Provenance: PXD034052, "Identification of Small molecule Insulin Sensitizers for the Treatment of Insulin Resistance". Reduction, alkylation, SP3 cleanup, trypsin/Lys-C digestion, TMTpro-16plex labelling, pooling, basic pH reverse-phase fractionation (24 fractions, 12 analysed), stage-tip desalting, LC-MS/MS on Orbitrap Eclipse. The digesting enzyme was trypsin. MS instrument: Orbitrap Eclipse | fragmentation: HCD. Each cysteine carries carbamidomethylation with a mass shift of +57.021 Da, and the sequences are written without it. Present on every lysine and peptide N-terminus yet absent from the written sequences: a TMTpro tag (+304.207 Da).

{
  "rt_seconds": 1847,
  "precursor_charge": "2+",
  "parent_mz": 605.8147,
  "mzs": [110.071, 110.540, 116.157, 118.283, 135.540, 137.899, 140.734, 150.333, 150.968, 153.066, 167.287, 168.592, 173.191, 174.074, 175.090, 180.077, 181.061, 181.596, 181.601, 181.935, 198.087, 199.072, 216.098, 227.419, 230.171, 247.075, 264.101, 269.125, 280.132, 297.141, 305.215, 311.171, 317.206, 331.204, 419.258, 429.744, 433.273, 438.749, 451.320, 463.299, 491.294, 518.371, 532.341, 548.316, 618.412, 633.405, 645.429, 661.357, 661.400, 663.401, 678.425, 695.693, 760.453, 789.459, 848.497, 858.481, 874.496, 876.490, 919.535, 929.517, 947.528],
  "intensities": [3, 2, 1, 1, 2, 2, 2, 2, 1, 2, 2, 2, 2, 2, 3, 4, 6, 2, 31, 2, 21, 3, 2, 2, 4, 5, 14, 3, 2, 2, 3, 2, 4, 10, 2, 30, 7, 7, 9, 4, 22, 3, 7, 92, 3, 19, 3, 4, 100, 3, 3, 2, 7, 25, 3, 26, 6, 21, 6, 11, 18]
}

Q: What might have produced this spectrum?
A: WGIQSAMN (0.99)

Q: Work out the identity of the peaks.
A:
m/z 198.09: internal-QS-18
m/z 216.10: internal-QS
m/z 247.08: y2-17
m/z 264.10: y2
m/z 305.22: cleaved tag
m/z 463.30: a1
m/z 491.29: b1
m/z 548.32: b2
m/z 633.41: a3
m/z 661.40: b3
m/z 789.46: b4
m/z 848.50: a5
m/z 858.48: b5-18
m/z 876.49: b5
m/z 919.54: a6
m/z 929.52: b6-18
m/z 947.53: b6

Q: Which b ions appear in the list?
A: b1, b2, b3, b4, b5 and b6.

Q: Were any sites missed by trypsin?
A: Missed cleavages: none.

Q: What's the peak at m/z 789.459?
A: The signal at m/z 789.459 corresponds to b4, namely the first 4 residues (WGIQ), charge 1+.

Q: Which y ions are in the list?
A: y2.